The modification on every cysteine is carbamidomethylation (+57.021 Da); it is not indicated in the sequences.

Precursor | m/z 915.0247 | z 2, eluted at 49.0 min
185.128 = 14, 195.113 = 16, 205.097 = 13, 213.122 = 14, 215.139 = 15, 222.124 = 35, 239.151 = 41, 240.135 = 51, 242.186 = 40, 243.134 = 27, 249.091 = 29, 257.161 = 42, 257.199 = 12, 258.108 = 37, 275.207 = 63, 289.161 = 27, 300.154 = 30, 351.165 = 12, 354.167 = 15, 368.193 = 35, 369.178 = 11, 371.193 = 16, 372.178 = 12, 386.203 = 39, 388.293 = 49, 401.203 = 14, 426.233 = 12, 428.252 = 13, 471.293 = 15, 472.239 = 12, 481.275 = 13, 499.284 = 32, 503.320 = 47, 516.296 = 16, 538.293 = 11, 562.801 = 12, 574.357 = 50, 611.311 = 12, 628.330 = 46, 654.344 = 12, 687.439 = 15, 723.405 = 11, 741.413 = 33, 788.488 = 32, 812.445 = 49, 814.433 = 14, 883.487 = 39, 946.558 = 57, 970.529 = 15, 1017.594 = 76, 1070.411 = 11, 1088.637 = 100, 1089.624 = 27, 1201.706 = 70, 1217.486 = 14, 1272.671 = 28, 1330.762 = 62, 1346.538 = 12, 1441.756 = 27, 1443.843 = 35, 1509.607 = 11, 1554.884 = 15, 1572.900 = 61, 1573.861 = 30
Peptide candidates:
#1 KQELELAASATLADLKK - high
Mods: none
Molecular formula: C80H141N21O27
Theoretical neutral mass: 1828.0306 Da
Precursor mass error: +2.3 ppm
Intensity explained: 81%
Residues the ladder does not order: K1-Q2
Peak annotations:
ion	m/z
y2	275.207
y3	388.293
y4	503.320
y5	574.357
y6	687.439
y7	788.488
y9	946.558
y10	1017.594
y11	1088.637
y12	1201.706
y13	1330.762
y14	1443.843
y15	1572.900
b2	257.161
b3	386.203
b4	499.284
b5	628.330
b6	741.413
b7	812.445
b8	883.487
b9	970.529
b14	1441.756
y2-H2O	257.199
y15-H2O	1554.884
b2-H2O	239.151
b2-NH3	240.135
b3-H2O	368.193
b3-NH3	369.178
b4-H2O	481.275
b5-NH3	611.311
b6-H2O	723.405
b11-H2O++	562.801
a4	471.293
internal LA	185.128
internal TL	215.139
internal LK	242.186
internal EL	243.134
internal QE	258.108
internal LAD	300.154
internal ELE-H2O	354.167
internal QEL	371.193
internal ELE	372.178
internal TLAD	401.203
internal ADLK	428.252

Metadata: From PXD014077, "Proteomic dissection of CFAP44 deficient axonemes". Sample species: Leishmania mexicana MHOM/GT/2001/U1103. Sample details: strain: MHOM/GT/2001/U1103 Cas9 T7; material: flagellar skeletons (axonemes) of promastigotes; genotype: parental (Cas9 T7); extract: detergent- and salt-insoluble flagellar skeleton fraction. Proteins were cut into peptides with trypsin. Measured on Q Exactive (HCD).